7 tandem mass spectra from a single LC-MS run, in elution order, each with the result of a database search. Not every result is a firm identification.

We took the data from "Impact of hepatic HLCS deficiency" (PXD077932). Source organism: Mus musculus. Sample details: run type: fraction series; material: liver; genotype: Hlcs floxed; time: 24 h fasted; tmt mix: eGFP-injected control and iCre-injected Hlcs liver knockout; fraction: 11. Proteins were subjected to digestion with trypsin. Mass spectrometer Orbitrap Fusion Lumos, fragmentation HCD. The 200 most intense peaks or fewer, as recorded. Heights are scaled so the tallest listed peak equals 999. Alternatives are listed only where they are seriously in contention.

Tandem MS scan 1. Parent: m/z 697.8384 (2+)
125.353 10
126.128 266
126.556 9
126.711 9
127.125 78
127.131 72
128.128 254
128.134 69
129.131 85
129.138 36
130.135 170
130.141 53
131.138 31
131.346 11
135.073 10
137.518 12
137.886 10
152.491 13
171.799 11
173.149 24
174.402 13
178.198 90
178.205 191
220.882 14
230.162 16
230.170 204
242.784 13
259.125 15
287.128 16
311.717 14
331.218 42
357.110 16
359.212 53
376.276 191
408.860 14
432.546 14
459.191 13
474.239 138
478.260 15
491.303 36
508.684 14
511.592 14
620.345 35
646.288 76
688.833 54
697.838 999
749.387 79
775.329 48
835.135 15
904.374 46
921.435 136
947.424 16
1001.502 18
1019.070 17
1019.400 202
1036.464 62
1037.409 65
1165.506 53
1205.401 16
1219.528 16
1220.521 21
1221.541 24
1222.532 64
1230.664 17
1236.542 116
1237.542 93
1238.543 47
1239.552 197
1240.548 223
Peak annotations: none
Leading candidate: unassigned
Neutral mass: 1393.662 Da

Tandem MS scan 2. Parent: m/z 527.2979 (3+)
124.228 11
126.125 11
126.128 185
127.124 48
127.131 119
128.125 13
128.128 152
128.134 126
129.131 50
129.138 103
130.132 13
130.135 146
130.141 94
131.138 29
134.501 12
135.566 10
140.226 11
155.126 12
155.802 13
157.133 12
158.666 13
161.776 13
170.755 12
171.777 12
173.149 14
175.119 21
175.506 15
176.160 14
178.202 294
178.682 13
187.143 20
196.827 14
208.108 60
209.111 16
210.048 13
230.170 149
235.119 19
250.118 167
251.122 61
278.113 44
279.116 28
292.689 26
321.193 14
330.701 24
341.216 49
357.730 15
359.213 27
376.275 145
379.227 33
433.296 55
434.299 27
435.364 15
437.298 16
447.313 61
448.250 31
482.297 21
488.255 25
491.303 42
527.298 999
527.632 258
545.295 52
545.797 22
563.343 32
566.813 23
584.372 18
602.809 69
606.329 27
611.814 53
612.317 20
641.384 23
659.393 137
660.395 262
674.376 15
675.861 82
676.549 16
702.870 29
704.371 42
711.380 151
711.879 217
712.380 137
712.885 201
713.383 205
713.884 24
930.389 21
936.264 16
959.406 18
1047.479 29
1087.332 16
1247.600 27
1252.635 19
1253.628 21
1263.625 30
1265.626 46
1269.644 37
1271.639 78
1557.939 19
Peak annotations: 376.275 (y1+ +K(tmt)), 491.303 (y2+ +D), 606.329 (y3+ +D), 482.297 (y4++ +K(tmt)), 359.213 (b1+ +(tmt)-E), 488.255 (b2+ +E), 545.295 (b5++ +EK(tmt)D), 602.809 (b6++ +D), 527.298 (precursor+++), 230.170 (cleaved tag), 126.125 (reporter ion), 126.128 (reporter ion), 127.124 (reporter ion), 127.131 (reporter ion), 128.125 (reporter ion), 128.128 (reporter ion), 128.134 (reporter ion), 129.131 (reporter ion), 129.138 (reporter ion), 130.132 (reporter ion), 130.135 (reporter ion), 130.141 (reporter ion), 131.138 (reporter ion), 527.632 (precursor+++ 13C), 545.797 (b5++ 13C)
Leading candidate: (tmt)-EEEK(tmt)DDK(tmt)
Estimated confidence: 0.90
Molecular formula: C59[13C]12H117N12[15N]3O24
Theoretical neutral mass: 1578.8710 Da
Precursor error: +0.6 ppm
Neutral mass: 1578.872 Da

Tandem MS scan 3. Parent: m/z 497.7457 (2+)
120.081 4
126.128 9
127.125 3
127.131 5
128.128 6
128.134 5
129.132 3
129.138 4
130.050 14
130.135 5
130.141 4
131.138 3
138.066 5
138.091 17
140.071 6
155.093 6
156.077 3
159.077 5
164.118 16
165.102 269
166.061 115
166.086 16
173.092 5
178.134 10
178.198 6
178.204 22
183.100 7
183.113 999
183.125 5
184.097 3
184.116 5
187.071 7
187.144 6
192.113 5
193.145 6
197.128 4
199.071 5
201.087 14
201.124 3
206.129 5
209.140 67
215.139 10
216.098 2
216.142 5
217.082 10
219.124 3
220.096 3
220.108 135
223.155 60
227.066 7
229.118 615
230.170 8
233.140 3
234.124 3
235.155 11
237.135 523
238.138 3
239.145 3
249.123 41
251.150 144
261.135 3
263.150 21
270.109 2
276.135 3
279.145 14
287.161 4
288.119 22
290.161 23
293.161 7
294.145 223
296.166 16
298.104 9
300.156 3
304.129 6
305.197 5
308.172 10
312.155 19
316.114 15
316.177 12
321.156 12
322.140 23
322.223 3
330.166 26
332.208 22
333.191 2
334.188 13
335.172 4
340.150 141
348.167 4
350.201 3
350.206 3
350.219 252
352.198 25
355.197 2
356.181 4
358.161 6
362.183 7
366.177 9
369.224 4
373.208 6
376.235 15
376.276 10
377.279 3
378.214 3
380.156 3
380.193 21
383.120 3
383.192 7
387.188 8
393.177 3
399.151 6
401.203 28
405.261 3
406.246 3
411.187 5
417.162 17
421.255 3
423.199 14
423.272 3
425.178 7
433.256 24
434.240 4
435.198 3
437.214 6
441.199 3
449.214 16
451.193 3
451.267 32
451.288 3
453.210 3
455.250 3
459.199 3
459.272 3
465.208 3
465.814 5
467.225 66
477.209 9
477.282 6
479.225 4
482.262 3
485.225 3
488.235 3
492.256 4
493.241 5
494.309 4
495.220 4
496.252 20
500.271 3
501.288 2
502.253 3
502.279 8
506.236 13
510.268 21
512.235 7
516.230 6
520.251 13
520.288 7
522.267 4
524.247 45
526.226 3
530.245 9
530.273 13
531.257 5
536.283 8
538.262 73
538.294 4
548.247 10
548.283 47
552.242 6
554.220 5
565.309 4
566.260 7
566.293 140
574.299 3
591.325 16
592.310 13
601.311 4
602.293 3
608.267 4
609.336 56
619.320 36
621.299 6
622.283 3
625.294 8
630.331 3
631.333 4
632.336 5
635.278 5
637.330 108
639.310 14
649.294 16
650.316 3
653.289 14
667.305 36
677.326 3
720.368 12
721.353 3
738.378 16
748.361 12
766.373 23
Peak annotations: 467.225 (y3+ +YER), 653.289 (y5+ +GE), 766.373 (y6+ +L), 229.118 (b2+ +(ac)-SV), 449.214 (y3-H2O+), 635.278 (y5-H2O+), 748.361 (y6-H2O+), 201.124 (a2+), 126.128 (reporter ion), 127.125 (reporter ion), 127.131 (reporter ion), 128.128 (reporter ion), 128.134 (reporter ion), 129.132 (reporter ion), 129.138 (reporter ion), 130.135 (reporter ion), 130.141 (reporter ion), 131.138 (reporter ion)
Leading candidate: (ac)-SVLGEYER
Estimated confidence: 0.25
Other contenders: something unlisted (confidence 0.75)
Neutral mass: 993.477 Da

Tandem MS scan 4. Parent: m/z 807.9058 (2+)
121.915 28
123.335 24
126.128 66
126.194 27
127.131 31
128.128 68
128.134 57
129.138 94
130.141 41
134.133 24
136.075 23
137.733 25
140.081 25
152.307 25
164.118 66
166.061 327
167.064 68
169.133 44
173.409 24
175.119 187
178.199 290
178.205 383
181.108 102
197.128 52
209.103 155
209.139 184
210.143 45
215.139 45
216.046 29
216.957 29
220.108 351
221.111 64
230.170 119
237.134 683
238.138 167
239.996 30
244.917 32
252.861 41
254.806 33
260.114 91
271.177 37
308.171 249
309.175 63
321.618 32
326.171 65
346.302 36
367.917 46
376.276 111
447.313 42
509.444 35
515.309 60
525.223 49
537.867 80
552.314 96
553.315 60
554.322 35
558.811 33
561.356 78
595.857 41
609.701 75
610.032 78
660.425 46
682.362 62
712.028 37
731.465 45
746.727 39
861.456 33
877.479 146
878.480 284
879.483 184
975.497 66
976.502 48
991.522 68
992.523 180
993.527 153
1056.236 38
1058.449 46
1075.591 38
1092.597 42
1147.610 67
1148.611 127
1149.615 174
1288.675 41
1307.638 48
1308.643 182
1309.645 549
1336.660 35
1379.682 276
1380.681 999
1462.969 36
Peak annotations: none
Leading candidate: unassigned
Neutral mass: 1613.797 Da

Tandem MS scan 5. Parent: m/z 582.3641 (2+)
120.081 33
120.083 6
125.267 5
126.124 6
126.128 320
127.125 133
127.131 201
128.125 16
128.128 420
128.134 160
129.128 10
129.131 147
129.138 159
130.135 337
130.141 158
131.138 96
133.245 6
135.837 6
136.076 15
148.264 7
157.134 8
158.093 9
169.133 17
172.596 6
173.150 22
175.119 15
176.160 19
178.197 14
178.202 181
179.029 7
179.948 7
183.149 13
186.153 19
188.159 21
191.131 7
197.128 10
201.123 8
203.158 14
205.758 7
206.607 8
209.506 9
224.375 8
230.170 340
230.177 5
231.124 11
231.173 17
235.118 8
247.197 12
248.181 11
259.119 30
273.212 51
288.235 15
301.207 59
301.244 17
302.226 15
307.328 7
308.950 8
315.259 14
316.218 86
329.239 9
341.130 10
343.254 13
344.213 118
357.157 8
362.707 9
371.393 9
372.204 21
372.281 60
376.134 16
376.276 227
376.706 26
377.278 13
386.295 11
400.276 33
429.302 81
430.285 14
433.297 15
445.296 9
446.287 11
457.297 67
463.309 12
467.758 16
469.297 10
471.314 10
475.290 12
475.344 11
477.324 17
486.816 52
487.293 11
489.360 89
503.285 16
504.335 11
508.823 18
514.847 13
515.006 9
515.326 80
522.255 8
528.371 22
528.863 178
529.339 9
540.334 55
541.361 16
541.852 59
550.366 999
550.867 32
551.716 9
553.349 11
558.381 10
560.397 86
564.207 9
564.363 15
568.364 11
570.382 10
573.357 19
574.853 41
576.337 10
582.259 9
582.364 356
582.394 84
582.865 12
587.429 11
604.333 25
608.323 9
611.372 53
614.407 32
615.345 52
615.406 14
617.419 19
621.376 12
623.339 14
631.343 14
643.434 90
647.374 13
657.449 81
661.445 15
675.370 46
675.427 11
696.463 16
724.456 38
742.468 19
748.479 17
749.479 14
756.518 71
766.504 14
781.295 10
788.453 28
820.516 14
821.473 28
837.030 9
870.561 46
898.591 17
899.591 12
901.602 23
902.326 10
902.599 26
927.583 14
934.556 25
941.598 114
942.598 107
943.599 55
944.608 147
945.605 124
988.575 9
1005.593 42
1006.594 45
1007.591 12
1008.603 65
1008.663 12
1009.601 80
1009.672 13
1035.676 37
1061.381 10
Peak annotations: 376.276 (y1+ +K(tmt)), 489.360 (y2+ +I), 560.397 (y3+ +A), 661.445 (y4+ +T), 301.207 (b1+ +(tmt)-A), 503.285 (b3+ +MA), 604.333 (b4+ +T), 675.370 (b5+ +A), 788.453 (b6+ +I), 643.434 (y4-H2O+), 273.212 (a1+), 475.290 (a3+), 576.337 (a4+), 647.374 (a5+), 573.357 (precursor-H2O++), 582.364 (precursor++), 230.170 (cleaved tag), 126.124 (reporter ion), 126.128 (reporter ion), 127.125 (reporter ion), 127.131 (reporter ion), 128.125 (reporter ion), 128.128 (reporter ion), 128.134 (reporter ion), 129.128 (reporter ion), 129.131 (reporter ion), 129.138 (reporter ion), 130.135 (reporter ion), 130.141 (reporter ion), 131.138 (reporter ion), 231.173 (cleaved tag 13C), 377.278 (y1+ 13C), 582.865 (precursor++ 13C)
Leading candidate: (tmt)-AMATAIK(tmt)
Estimated confidence: 0.65
Other contenders: something unlisted (confidence 0.35)
Neutral mass: 1162.714 Da

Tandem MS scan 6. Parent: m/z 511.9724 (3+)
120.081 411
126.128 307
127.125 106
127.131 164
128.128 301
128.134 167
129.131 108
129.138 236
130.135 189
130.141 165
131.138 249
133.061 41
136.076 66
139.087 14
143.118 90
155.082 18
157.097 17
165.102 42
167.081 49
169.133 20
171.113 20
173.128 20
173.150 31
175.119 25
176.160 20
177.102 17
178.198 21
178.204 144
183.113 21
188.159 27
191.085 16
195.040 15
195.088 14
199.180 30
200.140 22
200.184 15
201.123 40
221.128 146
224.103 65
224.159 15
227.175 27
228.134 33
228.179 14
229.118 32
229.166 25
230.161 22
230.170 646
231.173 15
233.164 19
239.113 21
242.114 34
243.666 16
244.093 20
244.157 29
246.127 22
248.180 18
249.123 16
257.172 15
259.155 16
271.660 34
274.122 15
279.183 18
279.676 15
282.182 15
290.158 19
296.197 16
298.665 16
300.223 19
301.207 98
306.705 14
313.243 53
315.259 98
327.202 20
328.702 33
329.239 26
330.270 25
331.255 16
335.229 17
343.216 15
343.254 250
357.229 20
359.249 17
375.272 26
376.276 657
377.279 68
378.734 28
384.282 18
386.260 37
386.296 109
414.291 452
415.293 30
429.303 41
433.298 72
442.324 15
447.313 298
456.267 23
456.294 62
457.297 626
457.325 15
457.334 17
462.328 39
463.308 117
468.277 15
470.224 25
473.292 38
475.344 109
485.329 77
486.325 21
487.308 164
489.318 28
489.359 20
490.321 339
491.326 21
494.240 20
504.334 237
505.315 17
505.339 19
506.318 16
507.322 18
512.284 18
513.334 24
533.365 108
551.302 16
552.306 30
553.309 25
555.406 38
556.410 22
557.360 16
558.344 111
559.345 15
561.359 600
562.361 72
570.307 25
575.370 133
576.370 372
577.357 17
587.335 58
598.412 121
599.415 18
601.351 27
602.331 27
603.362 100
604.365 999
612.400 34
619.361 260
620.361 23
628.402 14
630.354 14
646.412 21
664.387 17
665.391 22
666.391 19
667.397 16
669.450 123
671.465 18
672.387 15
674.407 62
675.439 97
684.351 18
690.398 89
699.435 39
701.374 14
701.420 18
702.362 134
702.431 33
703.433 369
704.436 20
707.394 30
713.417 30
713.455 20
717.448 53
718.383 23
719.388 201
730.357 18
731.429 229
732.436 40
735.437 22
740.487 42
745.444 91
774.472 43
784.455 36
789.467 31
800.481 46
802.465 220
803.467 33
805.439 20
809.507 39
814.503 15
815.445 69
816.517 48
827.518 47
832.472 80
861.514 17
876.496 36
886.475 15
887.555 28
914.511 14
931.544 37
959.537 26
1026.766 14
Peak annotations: 376.276 (y1+ +K(tmt)), 447.313 (y2+ +A), 224.159 (y2++), 707.394 (y4+ +ME), 329.239 (b1+ +(tmt)-V), 386.260 (b2+ +G), 485.329 (b3+ +V), 598.412 (b4+ +L), 669.450 (b5+ +A), 740.487 (b6+ +A), 827.518 (b7+ +S), 359.249 (y1-NH3+), 429.303 (y2-H2O+), 558.344 (y3-H2O+), 279.676 (y3-H2O++), 809.507 (b7-H2O+), 457.334 (a3+), 230.170 (cleaved tag), 126.128 (reporter ion), 127.125 (reporter ion), 127.131 (reporter ion), 128.128 (reporter ion), 128.134 (reporter ion), 129.131 (reporter ion), 129.138 (reporter ion), 130.135 (reporter ion), 130.141 (reporter ion), 131.138 (reporter ion), 231.173 (cleaved tag 13C), 377.279 (y1+ 13C), 559.345 (y3-H2O+ 13C), 599.415 (b4+ 13C)
Leading candidate: (tmt)-VGVLAASMEAK(tmt)
Estimated confidence: 0.90
Molecular formula: C62[13C]8H122N14[15N]2O19S
Theoretical neutral mass: 1532.9002 Da
Precursor error: -3.1 ppm
Neutral mass: 1532.895 Da

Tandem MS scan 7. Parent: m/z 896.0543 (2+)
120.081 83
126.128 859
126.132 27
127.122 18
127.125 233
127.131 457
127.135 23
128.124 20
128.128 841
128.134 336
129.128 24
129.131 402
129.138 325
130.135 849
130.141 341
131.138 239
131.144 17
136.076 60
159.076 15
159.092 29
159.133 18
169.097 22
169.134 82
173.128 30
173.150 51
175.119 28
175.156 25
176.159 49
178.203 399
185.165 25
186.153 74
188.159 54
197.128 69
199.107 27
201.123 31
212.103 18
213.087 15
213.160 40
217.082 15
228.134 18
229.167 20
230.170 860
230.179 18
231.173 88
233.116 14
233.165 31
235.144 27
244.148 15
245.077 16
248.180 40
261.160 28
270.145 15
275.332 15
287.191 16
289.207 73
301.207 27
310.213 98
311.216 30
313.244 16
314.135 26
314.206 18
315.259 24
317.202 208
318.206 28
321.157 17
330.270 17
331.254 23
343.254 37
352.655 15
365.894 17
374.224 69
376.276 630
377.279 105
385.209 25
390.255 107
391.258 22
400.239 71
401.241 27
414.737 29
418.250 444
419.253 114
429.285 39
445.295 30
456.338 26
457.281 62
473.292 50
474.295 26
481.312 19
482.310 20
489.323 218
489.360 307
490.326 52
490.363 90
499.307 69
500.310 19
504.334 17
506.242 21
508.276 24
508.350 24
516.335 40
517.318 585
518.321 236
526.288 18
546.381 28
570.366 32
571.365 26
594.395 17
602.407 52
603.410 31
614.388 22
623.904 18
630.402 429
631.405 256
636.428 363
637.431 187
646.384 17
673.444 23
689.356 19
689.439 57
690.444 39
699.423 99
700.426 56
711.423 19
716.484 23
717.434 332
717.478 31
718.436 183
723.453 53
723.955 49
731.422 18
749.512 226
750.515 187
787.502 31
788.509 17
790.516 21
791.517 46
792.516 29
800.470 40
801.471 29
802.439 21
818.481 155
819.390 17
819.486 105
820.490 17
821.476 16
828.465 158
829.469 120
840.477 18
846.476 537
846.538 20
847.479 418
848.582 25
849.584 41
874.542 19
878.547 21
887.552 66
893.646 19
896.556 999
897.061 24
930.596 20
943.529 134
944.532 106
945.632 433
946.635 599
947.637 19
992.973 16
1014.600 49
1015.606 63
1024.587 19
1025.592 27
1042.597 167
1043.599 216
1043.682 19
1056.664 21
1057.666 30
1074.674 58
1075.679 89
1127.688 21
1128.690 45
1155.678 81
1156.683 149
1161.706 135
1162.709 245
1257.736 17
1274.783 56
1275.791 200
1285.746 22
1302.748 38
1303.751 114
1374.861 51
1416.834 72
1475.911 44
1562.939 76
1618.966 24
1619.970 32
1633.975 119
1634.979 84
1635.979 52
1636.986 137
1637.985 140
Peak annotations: none
Leading candidate: not identified
Neutral mass: 1790.094 Da